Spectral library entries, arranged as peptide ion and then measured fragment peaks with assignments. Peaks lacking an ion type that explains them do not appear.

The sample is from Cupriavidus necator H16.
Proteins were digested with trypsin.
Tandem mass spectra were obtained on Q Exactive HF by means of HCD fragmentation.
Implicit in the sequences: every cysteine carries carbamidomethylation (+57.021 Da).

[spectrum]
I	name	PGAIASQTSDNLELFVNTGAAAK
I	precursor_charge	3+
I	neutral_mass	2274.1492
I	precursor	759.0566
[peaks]
201.123; 0.08 y2-NH3 / 215.139; 0.10 internal LE-CO / 216.098; 0.07 internal SQ / 218.150; 0.10 y2 /
219.149; 0.12 internal FV-CO / 226.119; 0.19 b3 / 233.165; 0.15 internal LF-CO / 243.134; 0.13 internal LE /
247.144; 0.05 internal FV / 261.160; 0.09 internal LF / 289.187; 0.13 y3 / 311.208; 0.13 a4 /
339.203; 0.21 b4 / 360.224; 0.08 y4 / 382.245; 0.08 a5 / 410.239; 0.28 b5 /
417.245; 0.18 y5 / 497.272; 0.09 b6 / 518.294; 0.23 y6 / 607.322; 0.06 b7-H2O /
614.327; 0.05 y7-H2O / 615.309; 0.09 y7-NH3 / 625.333; 0.17 b7 / 632.337; 0.70 y7 /
708.371; 0.06 b8-H2O / 714.380; 0.07 y8-NH3 / 726.379; 0.13 b8 / 731.405; 0.86 y8 /
878.473; 1.00 y9 / 928.430; 0.25 b10 / 991.557; 0.59 y10 / 1024.468; 0.10 b11-H2O /
1025.460; 0.12 b11-NH3 / 1042.480; 0.60 b11 / 1102.594; 0.08 y11-H2O / 1120.603; 0.31 y11 /
1155.564; 0.22 b12 / 1266.599; 0.07 b13-H2O / 1267.589; 0.10 b13-NH3 / 1284.608; 0.44 b13 /
1380.670; 0.06 b14-NH3 / 1397.691; 0.12 b14
Estimated confidence: very strong, 99%